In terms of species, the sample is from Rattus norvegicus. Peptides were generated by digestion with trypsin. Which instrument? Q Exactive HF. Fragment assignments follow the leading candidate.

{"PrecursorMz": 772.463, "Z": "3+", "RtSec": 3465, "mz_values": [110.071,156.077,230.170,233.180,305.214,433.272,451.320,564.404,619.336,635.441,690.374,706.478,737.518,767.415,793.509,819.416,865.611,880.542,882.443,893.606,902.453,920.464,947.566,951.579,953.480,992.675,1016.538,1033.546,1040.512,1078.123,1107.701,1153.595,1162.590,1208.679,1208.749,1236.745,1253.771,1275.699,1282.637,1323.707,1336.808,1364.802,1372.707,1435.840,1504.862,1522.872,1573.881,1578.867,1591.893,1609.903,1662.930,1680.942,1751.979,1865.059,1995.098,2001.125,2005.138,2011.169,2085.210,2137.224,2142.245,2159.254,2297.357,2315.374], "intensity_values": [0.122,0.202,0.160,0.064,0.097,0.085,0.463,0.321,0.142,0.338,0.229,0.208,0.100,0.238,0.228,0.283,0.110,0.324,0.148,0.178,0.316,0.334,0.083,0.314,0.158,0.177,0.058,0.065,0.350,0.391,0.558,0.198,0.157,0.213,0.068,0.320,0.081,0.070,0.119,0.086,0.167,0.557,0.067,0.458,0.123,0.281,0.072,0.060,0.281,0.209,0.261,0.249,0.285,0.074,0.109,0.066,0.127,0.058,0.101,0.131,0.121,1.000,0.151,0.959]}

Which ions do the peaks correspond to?
cleaved tag at 305.214 | y1 at 451.320 | y2 at 564.404 | y3 at 635.441 | y4 at 706.478 | b1 at 737.518 | y5 at 793.509 | a3 at 865.611 | y6 at 880.542 | b3 at 893.606 | y7 at 951.579 | b4 at 992.675 | b5 at 1107.701 | y9 at 1208.679 | a6 at 1208.749 | b6 at 1236.745 | y10 at 1323.707 | a7 at 1336.808 | b7 at 1364.802 | b8 at 1435.840 | b9-H2O at 1504.862 | b9 at 1522.872 | y13 at 1578.867 | b10-H2O at 1591.893 | b10 at 1609.903 | b11-H2O at 1662.930 | b11 at 1680.942 | b12 at 1751.979 | b13 at 1865.059 | prec at 2315.374

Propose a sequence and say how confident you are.
[TMTpro]-K[TMTpro]GVVDEQASSAALK[TMTpro]
P(correct): 99%

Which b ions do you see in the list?
b1, b3, b4, b5, b6, b7, b8, b9, b10, b11, b12 and b13.

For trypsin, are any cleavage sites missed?
Missed sites: 1, after K1.